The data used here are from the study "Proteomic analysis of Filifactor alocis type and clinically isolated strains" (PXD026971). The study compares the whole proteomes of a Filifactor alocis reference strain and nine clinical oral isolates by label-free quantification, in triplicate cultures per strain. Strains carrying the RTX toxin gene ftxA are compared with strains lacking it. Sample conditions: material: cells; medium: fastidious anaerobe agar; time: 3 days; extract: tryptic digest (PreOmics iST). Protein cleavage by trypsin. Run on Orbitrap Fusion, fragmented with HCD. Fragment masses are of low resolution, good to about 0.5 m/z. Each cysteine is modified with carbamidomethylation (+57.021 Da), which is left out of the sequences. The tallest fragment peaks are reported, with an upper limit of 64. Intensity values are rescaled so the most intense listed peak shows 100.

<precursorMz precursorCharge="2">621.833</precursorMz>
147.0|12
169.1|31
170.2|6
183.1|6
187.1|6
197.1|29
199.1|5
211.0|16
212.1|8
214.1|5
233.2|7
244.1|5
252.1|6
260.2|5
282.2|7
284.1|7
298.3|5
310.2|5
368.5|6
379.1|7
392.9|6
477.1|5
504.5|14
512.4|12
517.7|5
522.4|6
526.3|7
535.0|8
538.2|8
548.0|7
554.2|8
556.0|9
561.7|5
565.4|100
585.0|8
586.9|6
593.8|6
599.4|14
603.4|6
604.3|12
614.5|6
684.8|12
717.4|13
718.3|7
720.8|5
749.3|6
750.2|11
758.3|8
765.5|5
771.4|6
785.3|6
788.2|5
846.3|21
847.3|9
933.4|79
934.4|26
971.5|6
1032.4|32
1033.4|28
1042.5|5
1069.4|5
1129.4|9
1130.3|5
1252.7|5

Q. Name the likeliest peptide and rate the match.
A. LPVSELDDNIK, 99%

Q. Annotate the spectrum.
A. 147.0 = y1; 183.1 = a2; 211.0 = b2; 260.2 = y2; 282.2 = a3; 310.2 = b3; 379.1 = b4-H2O; 526.3 = b5; 565.4 = y10++; 604.3 = y5; 717.4 = y6; 718.3 = y6 isotope; 846.3 = y7; 847.3 = y7 isotope; 933.4 = y8; 934.4 = y8 isotope; 1032.4 = y9; 1129.4 = y10; 1130.3 = y10 isotope

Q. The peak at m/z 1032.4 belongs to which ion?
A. m/z 1032.4 is assigned as y9, that is, the last 9 residues (VSELDDNIK), charge 1+.

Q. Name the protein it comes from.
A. Copper amine oxidase domain protein (HMPREF0389_01545, D6GTV6), residues 151 to 161.

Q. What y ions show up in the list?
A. y1, y2, y5, y6, y7, y8, y9 and y10.